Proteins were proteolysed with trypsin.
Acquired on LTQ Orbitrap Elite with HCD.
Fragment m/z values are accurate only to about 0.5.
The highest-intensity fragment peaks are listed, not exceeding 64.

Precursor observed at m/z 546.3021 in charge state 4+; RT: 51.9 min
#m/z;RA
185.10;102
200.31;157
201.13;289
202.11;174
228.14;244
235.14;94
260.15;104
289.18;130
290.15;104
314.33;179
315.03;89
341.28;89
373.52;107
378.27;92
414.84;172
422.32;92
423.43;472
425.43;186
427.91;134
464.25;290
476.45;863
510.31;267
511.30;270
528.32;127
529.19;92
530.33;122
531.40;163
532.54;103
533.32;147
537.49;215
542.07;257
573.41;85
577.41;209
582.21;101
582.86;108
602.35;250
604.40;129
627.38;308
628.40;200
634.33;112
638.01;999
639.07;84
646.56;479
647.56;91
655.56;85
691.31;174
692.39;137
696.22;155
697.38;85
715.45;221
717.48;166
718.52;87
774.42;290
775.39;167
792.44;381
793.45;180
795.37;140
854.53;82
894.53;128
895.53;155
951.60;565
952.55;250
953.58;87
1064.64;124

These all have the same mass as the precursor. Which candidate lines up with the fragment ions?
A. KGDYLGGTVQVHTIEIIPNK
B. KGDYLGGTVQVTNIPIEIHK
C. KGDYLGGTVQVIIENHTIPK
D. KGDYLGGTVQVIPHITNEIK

KGDYLGGTVQVIPHITNEIK, candidate D.

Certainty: confident, 99%
Peak annotations: y2 at 260.15 | b5++ at 289.18 | y7++ at 427.91 | b4 at 464.25 | y8++ at 476.45 | b10++ at 510.31 | precursor-H2O++++ at 542.07 | b5 at 577.41 | y5 at 604.40 | b6 at 634.33 | y11++ at 646.56 | b7 at 691.31 | y12++ at 696.22 | y6 at 717.48 | y6 isotope at 718.52 | b8-H2O at 774.42 | b8 at 792.44 | b8 isotope at 793.45 | y7 at 854.53 | y8 at 951.60 | y8 isotope at 952.55 | y9 at 1064.64